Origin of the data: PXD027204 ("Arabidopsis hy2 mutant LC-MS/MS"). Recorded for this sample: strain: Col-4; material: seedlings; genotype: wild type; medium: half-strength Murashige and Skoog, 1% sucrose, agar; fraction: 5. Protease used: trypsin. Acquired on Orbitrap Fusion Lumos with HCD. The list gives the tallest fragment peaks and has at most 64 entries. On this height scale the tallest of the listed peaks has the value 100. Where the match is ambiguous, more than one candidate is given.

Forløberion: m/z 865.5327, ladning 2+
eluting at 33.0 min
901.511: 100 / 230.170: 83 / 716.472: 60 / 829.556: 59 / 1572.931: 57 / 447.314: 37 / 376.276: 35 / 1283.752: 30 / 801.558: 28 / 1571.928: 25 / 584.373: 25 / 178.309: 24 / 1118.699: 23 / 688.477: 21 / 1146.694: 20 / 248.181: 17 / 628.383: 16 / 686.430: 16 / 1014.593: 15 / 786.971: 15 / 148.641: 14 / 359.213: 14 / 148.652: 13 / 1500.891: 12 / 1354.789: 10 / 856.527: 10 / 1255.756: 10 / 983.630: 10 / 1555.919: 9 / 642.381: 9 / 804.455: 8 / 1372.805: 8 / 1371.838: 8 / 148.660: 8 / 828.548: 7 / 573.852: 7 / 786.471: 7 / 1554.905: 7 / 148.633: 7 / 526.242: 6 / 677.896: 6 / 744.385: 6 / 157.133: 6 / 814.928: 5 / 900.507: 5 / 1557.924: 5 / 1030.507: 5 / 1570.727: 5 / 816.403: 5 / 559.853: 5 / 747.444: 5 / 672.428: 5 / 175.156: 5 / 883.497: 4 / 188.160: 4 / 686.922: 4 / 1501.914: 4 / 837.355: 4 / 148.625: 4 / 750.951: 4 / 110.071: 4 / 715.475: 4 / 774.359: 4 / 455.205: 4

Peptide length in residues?
It contains 9 residues.

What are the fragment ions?
H immonium 110.071, cleaved tag 230.170, b1 359.213, y1 376.276, y2 447.314, internal PGYH 455.205, internal PGYHA 526.242, b6++ 573.852, y3 584.373, b7++ 642.381, b8++ 677.896, y8++ 686.430, a2 688.477, b2 716.472, a3 801.558, y5 804.455, b3 829.556, parent-H2O++ 856.527, y6 901.511, b5 983.630, y7 1014.593, a6 1118.699, b6 1146.694, a7 1255.756, b7 1283.752, b8 1354.789

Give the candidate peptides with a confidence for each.
(+229.16)-EK(+229.16)LPGYHAK(+229.16) (0.99)